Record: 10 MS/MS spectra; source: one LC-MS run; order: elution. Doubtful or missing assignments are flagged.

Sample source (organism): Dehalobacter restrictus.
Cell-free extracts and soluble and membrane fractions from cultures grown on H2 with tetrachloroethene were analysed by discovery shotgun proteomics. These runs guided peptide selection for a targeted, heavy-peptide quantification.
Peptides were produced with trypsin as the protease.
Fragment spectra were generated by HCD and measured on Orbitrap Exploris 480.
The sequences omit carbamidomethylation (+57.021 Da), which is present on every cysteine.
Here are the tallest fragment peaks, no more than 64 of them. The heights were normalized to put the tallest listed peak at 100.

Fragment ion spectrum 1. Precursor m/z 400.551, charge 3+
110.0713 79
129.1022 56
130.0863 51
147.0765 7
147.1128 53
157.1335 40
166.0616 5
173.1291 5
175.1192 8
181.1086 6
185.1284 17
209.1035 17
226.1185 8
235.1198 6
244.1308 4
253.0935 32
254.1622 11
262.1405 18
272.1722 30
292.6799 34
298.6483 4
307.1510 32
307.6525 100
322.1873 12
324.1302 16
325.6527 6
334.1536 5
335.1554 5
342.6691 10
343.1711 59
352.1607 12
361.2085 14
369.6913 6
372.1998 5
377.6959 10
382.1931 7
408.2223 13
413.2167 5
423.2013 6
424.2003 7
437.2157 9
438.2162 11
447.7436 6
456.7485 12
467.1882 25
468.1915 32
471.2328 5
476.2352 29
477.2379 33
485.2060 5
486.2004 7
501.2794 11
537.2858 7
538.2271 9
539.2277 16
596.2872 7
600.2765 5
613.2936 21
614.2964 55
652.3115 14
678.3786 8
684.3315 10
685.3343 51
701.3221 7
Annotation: 147.1128 (y1 +K) | 678.3786 (y7) | 408.2223 (y8^2 +H) | 456.7485 (y9^2 +P) | 129.1022 (y1-H2O) | 130.0863 (y1-NH3) | 447.7436 (y9-H2O^2) | 147.0765 (a2) | 110.0713 (immonium H)
Shortlist:
- SSLPHGTASSKK [0.75]
- none of these [0.25]
Observed mass: 1198.631 Da
Another precursor seems to contribute: LAHDVDK (2+, m/z 399.21): 185.1284 (b2) | 262.1405 (y2) | 322.1873 (b3) | 361.2085 (y3) | 437.2157 (b4) | 476.2352 (y4) | 613.2936 (y5) | 684.3315 (y6)

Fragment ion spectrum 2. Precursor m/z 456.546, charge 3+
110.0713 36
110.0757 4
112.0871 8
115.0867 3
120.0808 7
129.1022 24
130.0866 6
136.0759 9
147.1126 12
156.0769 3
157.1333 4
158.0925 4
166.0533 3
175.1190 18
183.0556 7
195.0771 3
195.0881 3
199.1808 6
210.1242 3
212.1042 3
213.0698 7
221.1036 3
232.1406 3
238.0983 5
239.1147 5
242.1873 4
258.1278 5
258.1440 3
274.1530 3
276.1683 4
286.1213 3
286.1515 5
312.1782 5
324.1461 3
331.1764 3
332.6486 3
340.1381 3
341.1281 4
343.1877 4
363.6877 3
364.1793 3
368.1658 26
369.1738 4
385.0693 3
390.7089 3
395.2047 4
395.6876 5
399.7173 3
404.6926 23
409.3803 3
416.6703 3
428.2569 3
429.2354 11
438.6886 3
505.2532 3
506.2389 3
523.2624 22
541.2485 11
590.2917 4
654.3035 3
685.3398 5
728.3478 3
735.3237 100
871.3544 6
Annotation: -
Shortlist: unidentified
Observed mass: 1366.616 Da

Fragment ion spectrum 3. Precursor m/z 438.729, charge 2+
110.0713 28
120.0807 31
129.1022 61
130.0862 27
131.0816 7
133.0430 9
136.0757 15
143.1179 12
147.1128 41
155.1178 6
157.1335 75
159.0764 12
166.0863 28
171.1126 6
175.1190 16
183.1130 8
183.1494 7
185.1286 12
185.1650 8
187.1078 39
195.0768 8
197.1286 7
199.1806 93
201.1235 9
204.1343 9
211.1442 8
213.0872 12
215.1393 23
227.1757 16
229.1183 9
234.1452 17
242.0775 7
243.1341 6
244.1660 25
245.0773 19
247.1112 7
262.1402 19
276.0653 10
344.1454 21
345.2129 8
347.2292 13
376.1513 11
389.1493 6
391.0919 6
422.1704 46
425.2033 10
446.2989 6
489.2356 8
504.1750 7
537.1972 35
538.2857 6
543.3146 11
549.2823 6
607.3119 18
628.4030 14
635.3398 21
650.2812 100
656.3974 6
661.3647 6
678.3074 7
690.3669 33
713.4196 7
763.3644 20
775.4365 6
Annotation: 147.1128 (y1 +K) | 262.1402 (y2 +D) | 422.1704 (y3 +C) | 537.1972 (y4 +D) | 650.2812 (y5 +L) | 763.3644 (y6 +I) | 227.1757 (b2 +LI) | 129.1022 (y1-H2O) | 130.0862 (y1-NH3) | 199.1806 (a2) | 389.1493 (int. LDC) | 391.0919 (int. DCD) | 504.1750 (int. LDCD) | 133.0430 (immonium C(cam))
Shortlist:
- LILDCDK [0.98]
Observed mass: 875.443 Da | Residues the ladder does not order: none

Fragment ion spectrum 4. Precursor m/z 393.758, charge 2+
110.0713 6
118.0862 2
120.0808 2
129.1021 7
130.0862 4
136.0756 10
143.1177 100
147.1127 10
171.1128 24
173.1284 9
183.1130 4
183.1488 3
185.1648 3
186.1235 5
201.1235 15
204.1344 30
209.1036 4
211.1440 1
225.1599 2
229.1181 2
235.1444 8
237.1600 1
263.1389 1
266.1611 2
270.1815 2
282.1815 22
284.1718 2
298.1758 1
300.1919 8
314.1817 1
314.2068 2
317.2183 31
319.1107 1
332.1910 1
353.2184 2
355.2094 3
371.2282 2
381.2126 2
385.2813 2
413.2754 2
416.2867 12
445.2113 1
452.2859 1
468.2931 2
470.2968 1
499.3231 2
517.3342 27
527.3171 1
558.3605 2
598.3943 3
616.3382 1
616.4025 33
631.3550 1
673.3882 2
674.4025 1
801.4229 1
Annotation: 147.1127 (y1 +K) | 204.1344 (y2 +G) | 317.2183 (y3 +I) | 416.2867 (y4 +V) | 517.3342 (y5 +T) | 616.4025 (y6 +V) | 171.1128 (b2 +GI) | 270.1815 (b3 +V) | 371.2282 (b4 +T) | 470.2968 (b5 +V) | 129.1021 (y1-H2O) | 130.0862 (y1-NH3) | 186.1235 (y2-H2O) | 300.1919 (y3-NH3) | 499.3231 (y5-H2O) | 598.3943 (y6-H2O) | 353.2184 (b4-H2O) | 452.2859 (b5-H2O) | 143.1177 (a2) | 173.1284 (int. VT-CO) | 183.1130 (int. VT-H2O) | 201.1235 (int. VT) | 314.2068 (int. IVT) | 413.2754 (int. IVTV)
Shortlist:
- GIVTVIGK [0.98]
Observed mass: 785.501 Da | Residues the ladder does not order: G1-I2

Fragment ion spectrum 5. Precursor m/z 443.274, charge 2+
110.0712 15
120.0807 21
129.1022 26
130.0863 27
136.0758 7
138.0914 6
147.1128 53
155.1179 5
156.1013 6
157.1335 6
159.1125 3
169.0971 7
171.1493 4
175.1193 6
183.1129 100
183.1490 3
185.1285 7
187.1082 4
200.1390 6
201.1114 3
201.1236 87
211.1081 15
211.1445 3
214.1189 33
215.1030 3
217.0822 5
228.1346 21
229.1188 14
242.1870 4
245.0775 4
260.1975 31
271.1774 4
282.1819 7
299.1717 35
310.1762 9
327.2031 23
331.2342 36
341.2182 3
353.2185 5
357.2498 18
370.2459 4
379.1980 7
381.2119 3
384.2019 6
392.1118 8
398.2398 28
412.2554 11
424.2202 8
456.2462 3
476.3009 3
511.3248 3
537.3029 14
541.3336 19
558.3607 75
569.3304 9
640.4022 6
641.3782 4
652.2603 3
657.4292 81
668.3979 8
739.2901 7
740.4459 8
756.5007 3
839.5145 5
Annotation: 147.1128 (y1 +K) | 260.1975 (y2 +I) | 331.2342 (y3 +A) | 558.3607 (y5 +NL) | 657.4292 (y6 +V) | 756.5007 (y7 +V) | 229.1188 (b2 +EV) | 129.1022 (y1-H2O) | 130.0863 (y1-NH3) | 242.1870 (y2-H2O) | 541.3336 (y5-NH3) | 640.4022 (y6-NH3) | 211.1081 (b2-H2O) | 310.1762 (b3-H2O) | 424.2202 (b4-H2O) | 537.3029 (b5-H2O) | 201.1236 (a2) | 157.1335 (int. LA-CO) | 185.1285 (int. LA) | 200.1390 (int. NL-CO) | 214.1189 (int. VN) | 228.1346 (int. NL) | 299.1717 (int. NLA) | 327.2031 (int. VNL) | 398.2398 (int. VNLA) | 412.2554 (int. NLAI)
Shortlist:
- EVVNLAIK [0.95]
Observed mass: 884.533 Da | Residues the ladder does not order: N4-L5
Another precursor seems to contribute: VDEM[Oxidation]VVFHPLK (3+, m/z 443.90): 215.1030 (b2) | 357.2498 (y3) | 641.3782 (y5) | 740.4459 (y6) | 839.5145 (y7)

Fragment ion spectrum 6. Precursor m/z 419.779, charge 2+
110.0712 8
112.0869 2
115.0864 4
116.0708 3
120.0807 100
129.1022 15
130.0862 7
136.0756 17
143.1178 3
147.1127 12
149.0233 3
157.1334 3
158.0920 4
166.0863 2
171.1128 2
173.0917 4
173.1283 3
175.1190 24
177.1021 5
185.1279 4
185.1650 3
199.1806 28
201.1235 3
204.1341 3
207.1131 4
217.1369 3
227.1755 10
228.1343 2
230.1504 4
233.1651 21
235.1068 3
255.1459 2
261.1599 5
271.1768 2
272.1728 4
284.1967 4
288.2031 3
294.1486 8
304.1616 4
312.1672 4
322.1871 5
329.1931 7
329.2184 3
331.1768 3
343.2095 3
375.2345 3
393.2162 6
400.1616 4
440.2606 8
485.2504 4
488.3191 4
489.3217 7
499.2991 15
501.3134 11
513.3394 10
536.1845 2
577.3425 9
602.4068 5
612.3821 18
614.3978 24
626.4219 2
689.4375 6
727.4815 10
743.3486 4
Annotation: 175.1190 (y1 +R) | 329.1931 (y3 +PG) | 499.2991 (y5 +GI) | 612.3821 (y6 +I) | 227.1755 (b2 +LL) | 158.0920 (y1-NH3) | 312.1672 (y3-NH3) | 199.1806 (a2) | 284.1967 (int. LIG) | 112.0869 (immonium R-NH3)
Shortlist:
- LLIGIPGR [0.50]
- none of these [0.50]
Observed mass: 837.543 Da

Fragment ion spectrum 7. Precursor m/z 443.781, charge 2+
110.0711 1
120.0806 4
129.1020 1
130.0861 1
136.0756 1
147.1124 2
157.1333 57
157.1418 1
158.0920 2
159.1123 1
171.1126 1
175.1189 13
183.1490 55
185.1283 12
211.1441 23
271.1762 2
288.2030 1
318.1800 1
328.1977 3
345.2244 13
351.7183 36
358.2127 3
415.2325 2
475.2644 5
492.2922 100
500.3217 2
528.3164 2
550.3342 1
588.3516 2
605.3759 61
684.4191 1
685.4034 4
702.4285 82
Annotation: 175.1189 (y1 +R) | 288.2030 (y2 +L) | 345.2244 (y3 +G) | 492.2922 (y4 +F) | 605.3759 (y5 +L) | 702.4285 (y6 +P) | 351.7183 (y6^2) | 185.1283 (b2 +AL) | 158.0920 (y1-NH3) | 271.1762 (y2-NH3) | 328.1977 (y3-NH3) | 475.2644 (y4-NH3) | 588.3516 (y5-NH3) | 685.4034 (y6-NH3) | 157.1333 (a2) | 171.1126 (int. GL) | 183.1490 (int. LP-CO) | 211.1441 (int. LP) | 318.1800 (int. LFG) | 358.2127 (int. PLF) | 415.2325 (int. PLFG) | 528.3164 (int. PLFGL) | 120.0806 (immonium F)
Shortlist:
- ALPLFGLR [0.98]
Observed mass: 885.547 Da | Residues the ladder does not order: A1-L2

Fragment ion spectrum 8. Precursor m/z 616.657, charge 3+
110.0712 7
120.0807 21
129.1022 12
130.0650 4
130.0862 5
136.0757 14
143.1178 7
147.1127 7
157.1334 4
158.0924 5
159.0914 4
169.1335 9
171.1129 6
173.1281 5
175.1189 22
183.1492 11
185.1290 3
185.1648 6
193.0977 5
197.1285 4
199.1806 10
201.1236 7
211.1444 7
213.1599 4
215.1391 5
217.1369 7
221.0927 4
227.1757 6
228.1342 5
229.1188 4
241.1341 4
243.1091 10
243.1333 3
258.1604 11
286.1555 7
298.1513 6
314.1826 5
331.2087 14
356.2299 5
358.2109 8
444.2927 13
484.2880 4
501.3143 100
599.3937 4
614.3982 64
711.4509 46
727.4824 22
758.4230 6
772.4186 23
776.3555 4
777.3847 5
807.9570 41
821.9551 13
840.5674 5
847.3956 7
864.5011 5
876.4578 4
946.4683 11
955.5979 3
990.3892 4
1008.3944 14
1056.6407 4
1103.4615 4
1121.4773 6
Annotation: -
Shortlist: unassigned
Observed mass: 1846.949 Da

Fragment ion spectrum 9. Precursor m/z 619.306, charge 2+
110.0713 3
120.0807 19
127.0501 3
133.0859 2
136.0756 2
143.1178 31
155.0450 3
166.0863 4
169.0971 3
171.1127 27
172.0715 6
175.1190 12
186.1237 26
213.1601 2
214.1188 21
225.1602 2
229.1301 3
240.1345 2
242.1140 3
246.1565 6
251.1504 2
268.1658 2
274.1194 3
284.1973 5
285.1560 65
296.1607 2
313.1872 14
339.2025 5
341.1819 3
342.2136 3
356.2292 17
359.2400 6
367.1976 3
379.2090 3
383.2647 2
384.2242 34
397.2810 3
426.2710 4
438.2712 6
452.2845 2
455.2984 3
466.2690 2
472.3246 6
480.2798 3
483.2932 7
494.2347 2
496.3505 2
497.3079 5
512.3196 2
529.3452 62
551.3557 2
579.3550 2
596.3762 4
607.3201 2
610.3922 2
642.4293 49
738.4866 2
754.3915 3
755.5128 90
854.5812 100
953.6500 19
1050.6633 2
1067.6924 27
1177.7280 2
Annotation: -
Shortlist: not identified
Observed mass: 1236.597 Da
A peptide near this m/z would explain some peaks: AVNVVLLGLLAR (2+, m/z 619.40): 171.1127 (b2) | 175.1190 (y1) | 246.1565 (y2) | 285.1560 (b3) | 359.2400 (y3) | 384.2242 (b4) | 472.3246 (y4) | 483.2932 (b5) | 529.3452 (y5) | 596.3762 (b6) | 642.4293 (y6) | 755.5128 (y7) | 854.5812 (y8) | 953.6500 (y9) | 1067.6924 (y10)

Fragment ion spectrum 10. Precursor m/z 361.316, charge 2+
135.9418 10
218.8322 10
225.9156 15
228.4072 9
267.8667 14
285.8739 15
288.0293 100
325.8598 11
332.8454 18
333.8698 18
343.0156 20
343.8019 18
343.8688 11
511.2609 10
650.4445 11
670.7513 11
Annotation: -
Shortlist: none found
Observed mass: 720.617 Da